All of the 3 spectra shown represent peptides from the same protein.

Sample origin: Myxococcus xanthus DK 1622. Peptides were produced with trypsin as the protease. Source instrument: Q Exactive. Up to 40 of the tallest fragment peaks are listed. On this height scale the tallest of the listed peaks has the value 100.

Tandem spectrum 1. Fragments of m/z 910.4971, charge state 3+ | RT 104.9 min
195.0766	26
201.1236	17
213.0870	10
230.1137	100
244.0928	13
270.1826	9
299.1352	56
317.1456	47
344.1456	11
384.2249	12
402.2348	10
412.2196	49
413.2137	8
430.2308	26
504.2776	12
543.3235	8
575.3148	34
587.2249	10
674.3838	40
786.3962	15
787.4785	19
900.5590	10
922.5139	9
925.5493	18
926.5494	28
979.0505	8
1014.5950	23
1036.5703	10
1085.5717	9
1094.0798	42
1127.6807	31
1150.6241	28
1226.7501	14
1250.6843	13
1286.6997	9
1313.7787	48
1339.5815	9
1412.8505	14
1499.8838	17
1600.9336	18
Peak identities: y4 504.2776; y5 575.3148; y6 674.3838; y7 787.4785; y8 900.5590; y9 1014.5950; y10 1127.6807; y11 1226.7501; y12 1313.7787; y13 1412.8505; y14 1499.8838; y15 1600.9336; y17(2+) 922.5139; y18(2+) 979.0505; y19(2+) 1036.5703; y20(2+) 1094.0798; y21(2+) 1150.6241; y23(2+) 1250.6843; b2 230.1137; b3 317.1456; b4 430.2308; y20-NH3(2+) 1085.5717; b2-NH3 213.0870; b3-H2O 299.1352; b4-H2O 412.2196; a4 402.2348; internal-SL 201.1236; internal-NE 244.0928; internal-IN[Deamidated]D 344.1456
Best candidate: TQSLIN[Deamidated]DINETSVSVLNLIVANKDK 90%

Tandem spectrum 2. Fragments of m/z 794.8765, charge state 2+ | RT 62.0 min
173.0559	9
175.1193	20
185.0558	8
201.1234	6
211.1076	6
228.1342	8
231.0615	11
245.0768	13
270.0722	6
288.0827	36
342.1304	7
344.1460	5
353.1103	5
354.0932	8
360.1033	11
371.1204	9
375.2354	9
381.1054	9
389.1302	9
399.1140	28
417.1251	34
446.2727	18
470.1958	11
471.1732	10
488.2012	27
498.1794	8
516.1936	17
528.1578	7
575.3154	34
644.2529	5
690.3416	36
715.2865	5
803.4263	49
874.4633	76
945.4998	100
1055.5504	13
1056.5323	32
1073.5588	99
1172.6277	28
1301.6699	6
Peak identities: y1 175.1193; y3 375.2354; y4 446.2727; y5 575.3154; y6 690.3416; y7 803.4263; y8 874.4633; y9 945.4998; y10 1073.5588; y11 1172.6277; y12 1301.6699; b2 173.0559; b3 288.0827; b4 417.1251; b5 516.1936; b6 644.2529; b7 715.2865; y10-H2O 1055.5504; y10-NH3 1056.5323; b3-H2O 270.0722; b4-H2O 399.1140; b5-H2O 498.1794; a4 389.1302; a5 488.2012; internal-SL 201.1234; internal-VQ 228.1342; internal-N[Deamidated]D 231.0615; internal-DE 245.0768; internal-DEV 344.1460; internal-N[Deamidated]DE 360.1033
Best candidate: GN[Deamidated]DEVQAALDEASLR 98%

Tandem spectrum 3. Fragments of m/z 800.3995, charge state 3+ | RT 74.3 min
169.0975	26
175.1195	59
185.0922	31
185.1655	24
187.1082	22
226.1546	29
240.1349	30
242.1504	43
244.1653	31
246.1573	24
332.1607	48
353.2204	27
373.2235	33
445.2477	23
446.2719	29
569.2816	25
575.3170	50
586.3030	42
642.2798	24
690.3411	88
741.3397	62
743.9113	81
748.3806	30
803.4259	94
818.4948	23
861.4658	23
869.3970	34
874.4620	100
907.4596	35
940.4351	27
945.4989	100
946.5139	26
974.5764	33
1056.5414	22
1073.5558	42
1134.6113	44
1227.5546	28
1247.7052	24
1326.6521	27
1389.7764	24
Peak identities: y1 175.1195; y4 446.2719; y5 575.3170; y6 690.3411; y7 803.4259; y8 874.4620; y9 945.4989; y10 1073.5558; y17(2+) 907.4596; b3 242.1504; b6 586.3030; b12 1227.5546; b13 1326.6521; y10-NH3 1056.5414; b6-NH3 569.2816; internal-PK 226.1546
Best candidate: AGLMNVPKGN[Deamidated]DEVQAALDEASLR 85%

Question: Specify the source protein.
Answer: MotA/TolQ/ExbB proton channel family protein (MXAN_6862, Q1CX94).

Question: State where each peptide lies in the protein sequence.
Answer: AGLMNVPKGNDEVQAALDEASLR (103-125), GNDEVQAALDEASLR (111-125), TQSLINDINETSVSVLNLIVANKDK (207-231).

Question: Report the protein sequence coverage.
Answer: 48 of 245 residues; coverage 20%.